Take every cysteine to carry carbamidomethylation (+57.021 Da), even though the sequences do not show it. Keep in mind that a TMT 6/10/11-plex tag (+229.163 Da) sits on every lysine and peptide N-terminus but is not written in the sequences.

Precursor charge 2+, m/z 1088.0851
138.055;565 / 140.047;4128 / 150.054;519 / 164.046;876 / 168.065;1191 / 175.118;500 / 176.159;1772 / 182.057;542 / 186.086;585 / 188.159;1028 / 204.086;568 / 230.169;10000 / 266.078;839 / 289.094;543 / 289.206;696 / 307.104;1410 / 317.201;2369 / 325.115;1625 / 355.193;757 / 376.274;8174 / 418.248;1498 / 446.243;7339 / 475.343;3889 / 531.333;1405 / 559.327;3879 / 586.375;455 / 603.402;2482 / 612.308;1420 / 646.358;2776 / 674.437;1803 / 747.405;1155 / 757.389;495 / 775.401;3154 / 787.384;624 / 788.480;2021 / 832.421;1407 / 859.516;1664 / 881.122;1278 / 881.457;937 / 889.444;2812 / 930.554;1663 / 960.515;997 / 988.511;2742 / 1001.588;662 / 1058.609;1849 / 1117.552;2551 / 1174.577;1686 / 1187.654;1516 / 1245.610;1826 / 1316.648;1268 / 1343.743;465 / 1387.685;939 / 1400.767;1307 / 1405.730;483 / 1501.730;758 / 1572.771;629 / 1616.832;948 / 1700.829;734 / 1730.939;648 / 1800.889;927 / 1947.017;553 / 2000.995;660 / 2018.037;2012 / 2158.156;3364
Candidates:
1) SEISEGGVEGAAANAQVK [near certain, 99%]
Intensity explained: 74%
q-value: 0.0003
Precursor neutral mass: 2174.156 Da
Order not shown by the fragments: none
Assignments: 186.086 is int. AN, 230.169 is intact tag, 289.206 is a1, 317.201 is b1, 376.274 is y1, 418.248 is a2, 446.243 is b2, 475.343 is y2, 531.333 is a3, 559.327 is b3, 586.375 is y3-NH3, 603.402 is y3, 646.358 is b4, 674.437 is y4, 747.405 is a5, 757.389 is b5-H2O, 775.401 is b5, 788.480 is y5, 832.421 is b6, 859.516 is y6, 889.444 is b7, 930.554 is y7, 960.515 is a8, 988.511 is b8, 1001.588 is y8, 1058.609 is y9, 1117.552 is b9, 1174.577 is b10, 1187.654 is y10, 1245.610 is b11, 1316.648 is b12, 1343.743 is y12, 1387.685 is b13, 1400.767 is y13, 1501.730 is b14, 1572.771 is b15, 1616.832 is y15, 1700.829 is b16

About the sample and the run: Source species: Nematostella vectensis. Recorded for this sample: material: decellularized mesoglea (extracellular matrix). Digestion was done with trypsin. Which instrument? Q Exactive.